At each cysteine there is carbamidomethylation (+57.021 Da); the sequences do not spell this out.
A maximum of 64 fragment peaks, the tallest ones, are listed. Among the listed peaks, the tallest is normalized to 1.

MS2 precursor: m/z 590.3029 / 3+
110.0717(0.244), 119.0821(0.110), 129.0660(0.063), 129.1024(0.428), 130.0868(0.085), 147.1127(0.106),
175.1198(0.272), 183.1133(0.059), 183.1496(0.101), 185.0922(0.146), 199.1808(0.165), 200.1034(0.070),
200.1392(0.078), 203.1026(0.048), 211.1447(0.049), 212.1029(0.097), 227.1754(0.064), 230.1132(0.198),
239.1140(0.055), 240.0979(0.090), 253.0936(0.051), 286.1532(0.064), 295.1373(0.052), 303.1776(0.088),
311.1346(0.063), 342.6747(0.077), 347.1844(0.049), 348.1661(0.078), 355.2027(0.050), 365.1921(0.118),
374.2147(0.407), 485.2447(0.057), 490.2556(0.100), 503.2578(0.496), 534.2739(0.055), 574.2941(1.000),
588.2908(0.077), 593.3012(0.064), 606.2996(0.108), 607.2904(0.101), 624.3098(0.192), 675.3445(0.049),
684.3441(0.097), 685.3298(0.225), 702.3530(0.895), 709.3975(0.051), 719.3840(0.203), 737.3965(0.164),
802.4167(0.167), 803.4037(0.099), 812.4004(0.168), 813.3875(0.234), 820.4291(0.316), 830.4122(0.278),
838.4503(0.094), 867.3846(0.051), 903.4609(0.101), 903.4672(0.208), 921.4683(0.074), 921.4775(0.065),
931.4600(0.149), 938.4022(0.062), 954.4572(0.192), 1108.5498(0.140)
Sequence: QVHGTTLTTQQAEAQR
Match confidence: 0.99
Other contenders: none
Formula: C72H121N25O27
Precursor error: +0.3 ppm
Share of listed intensity explained: 68%
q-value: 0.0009
Taxon: Mus musculus
Peptide ends: one end was not made by the enzyme
Residues whose order the peaks leave open: Q1-H3, G4-T6
Ion assignments:
110.0717(0.244) = imm H, 119.0821(0.110) = ?, 129.0660(0.063) = ?, 129.1024(0.428) = ?, 130.0868(0.085) = ?, 147.1127(0.106) = ?,
175.1198(0.272) = y1, 183.1133(0.059) = ?, 183.1496(0.101) = ?, 185.0922(0.146) = internal TT-H2O, 199.1808(0.165) = ?, 200.1034(0.070) = internal QA,
200.1392(0.078) = a2, 203.1026(0.048) = internal TT, 211.1447(0.049) = ?, 212.1029(0.097) = internal TQ-H2O, 227.1754(0.064) = ?, 230.1132(0.198) = internal TQ,
239.1140(0.055) = ?, 240.0979(0.090) = ?, 253.0936(0.051) = ?, 286.1532(0.064) = y2-NH3, 295.1373(0.052) = ?, 303.1776(0.088) = y2,
311.1346(0.063) = ?, 342.6747(0.077) = y6-H2O²⁺, 347.1844(0.049) = b3-H2O, 348.1661(0.078) = b3-NH3, 355.2027(0.050) = ?, 365.1921(0.118) = b3,
374.2147(0.407) = y3, 485.2447(0.057) = y4-H2O, 490.2556(0.100) = ?, 503.2578(0.496) = y4, 534.2739(0.055) = b10²⁺, 574.2941(1.000) = y5,
588.2908(0.077) = ?, 593.3012(0.064) = ?, 606.2996(0.108) = b6-H2O, 607.2904(0.101) = ?, 624.3098(0.192) = b6, 675.3445(0.049) = ?,
684.3441(0.097) = y6-H2O, 685.3298(0.225) = y6-NH3, 702.3530(0.895) = y6, 709.3975(0.051) = a7, 719.3840(0.203) = b7-H2O, 737.3965(0.164) = b7,
802.4167(0.167) = ?, 803.4037(0.099) = ?, 812.4004(0.168) = y7-H2O, 813.3875(0.234) = y7-NH3, 820.4291(0.316) = b8-H2O, 830.4122(0.278) = y7,
838.4503(0.094) = ?, 867.3846(0.051) = ?, 903.4609(0.101) = ?, 903.4672(0.208) = ?, 921.4683(0.074) = ?, 921.4775(0.065) = b9-H2O,
931.4600(0.149) = y8, 938.4022(0.062) = ?, 954.4572(0.192) = ?, 1108.5498(0.140) = ?

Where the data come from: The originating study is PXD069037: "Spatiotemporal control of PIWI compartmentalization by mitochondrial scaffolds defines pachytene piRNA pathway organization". This one is from Mus musculus. The study asks how the mitochondrial scaffold protein ASZ1 organises pachytene piRNA biogenesis. ASZ1 was immunoprecipitated from adult wild-type mouse testes, with rabbit IgG as the control, and co-purifying proteins were identified by mass spectrometry. Experimental condition: material: testis; genotype: wild type; time: adult; extract: immunoprecipitate. The digesting enzyme was trypsin. Spectra from Q Exactive. Note that fragments of known charge are reported as if singly charged.